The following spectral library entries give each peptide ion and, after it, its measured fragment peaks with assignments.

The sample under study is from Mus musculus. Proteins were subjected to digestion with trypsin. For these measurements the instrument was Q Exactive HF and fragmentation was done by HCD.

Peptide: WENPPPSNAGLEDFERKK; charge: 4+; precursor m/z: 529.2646
• 101.071: 13
• 102.055: 35 = immonium E
• 110.072: 21
• 120.081: 62 = immonium F
• 129.066: 11
• 129.102: 48 = y1-H2O
• 130.086: 20 = y1-NH3
• 136.076: 31
• 143.118: 12
• 147.113: 48 = y1
• 157.133: 28
• 159.092: 31 = immonium W
• 183.113: 12
• 185.128: 15
• 195.077: 12
• 201.123: 23
• 213.087: 16
• 215.140: 11
• 216.101: 11
• 231.098: 29
• 233.129: 23
• 240.098: 13
• 241.081: 23
• 259.093: 16
• 261.124: 14
• 279.198: 34
• 316.130: 13 = b2
• 343.245: 91
• 392.196: 26
• 396.121: 12
• 400.194: 100
• 401.214: 23
• 430.173: 20 = b3
• 496.292: 13
• 510.194: 16 = b4-NH3
• 527.225: 26 = b4
• 538.974: 23
• 539.263: 35
• 556.294: 13
• 561.299: 26 = y9^2+
• 581.984: 25
• 596.822: 20 = y10^2+
• 613.320: 13
• 618.996: 17
• 624.287: 12 = b5
• 624.673: 25
• 653.842: 15 = y11^2+
• 656.008: 15
• 661.844: 16
• 662.343: 17
• 667.685: 31
• 697.354: 18 = y12^2+
• 702.335: 32
• 702.855: 13
• 707.424: 13 = y5
• 718.860: 15
• 719.376: 11
• 737.368: 21 = y13-NH3^2+
• 745.882: 28 = y13^2+
• 785.411: 13 = y14-H2O^2+
• 794.410: 15 = y14^2+
• 799.381: 73
• 822.453: 13 = y6
• 951.501: 17 = y7
Probability correct: 0.99

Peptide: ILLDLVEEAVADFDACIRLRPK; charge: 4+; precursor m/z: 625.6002
• 102.055: 18 = immonium E
• 120.081: 4 = immonium F
• 143.118: 7 = internal-AV-CO
• 171.113: 4 = internal-AV
• 185.165: 2 = internal-LV-CO
• 187.072: 2 = internal-AD
• 199.181: 19 = a2
• 201.123: 3 = internal-LD-CO
• 213.159: 2 = internal-LV
• 227.175: 16 = b2
• 229.118: 8 = internal-LD
• 241.081: 3 = internal-EE-H2O
• 244.166: 2 = y2
• 259.092: 7 = internal-EE
• 328.187: 3 = internal-DLV
• 330.130: 2 = internal-EEA
• 342.202: 14 = internal-LLD
• 358.163: 2 = internal-VEE
• 414.747: 3
• 441.271: 5 = internal-LDLV
• 455.287: 13 = b4
• 463.265: 2
• 478.795: 16 = y8^2+
• 498.784: 2
• 536.308: 7 = y9^2+
• 540.378: 2 = a5
• 545.793: 5
• 554.356: 8
• 568.371: 7 = b5
• 570.311: 3
• 581.294: 2
• 601.335: 3 = y10-NH3^2+
• 603.310: 6
• 609.844: 33 = y10^2+
• 638.829: 12
• 657.306: 2
• 658.849: 4 = y11-NH3^2+
• 667.350: 41 = y11^2+
• 683.399: 4
• 688.361: 5
• 693.872: 3 = y12-H2O^2+
• 694.366: 6 = y12-NH3^2+
• 699.359: 2
• 702.876: 100 = y12^2+
• 723.885: 2
• 724.381: 2
• 743.899: 3 = y13-NH3^2+
• 752.410: 42 = y13^2+
• 770.391: 4
• 779.416: 2 = y14-NH3^2+
• 787.929: 23 = y14^2+
• 796.483: 7 = b7
• 812.440: 4
• 843.442: 3 = y15-H2O^2+
• 843.941: 3 = y15-NH3^2+
• 852.451: 15 = y15^2+
• 883.479: 6
• 899.459: 2
• 907.970: 3 = y16-H2O^2+
• 916.971: 17 = y16^2+
• 925.527: 9 = b8
• 966.508: 5 = y17^2+
• 996.563: 6 = b9
• 1081.065: 2
Probability correct: 0.98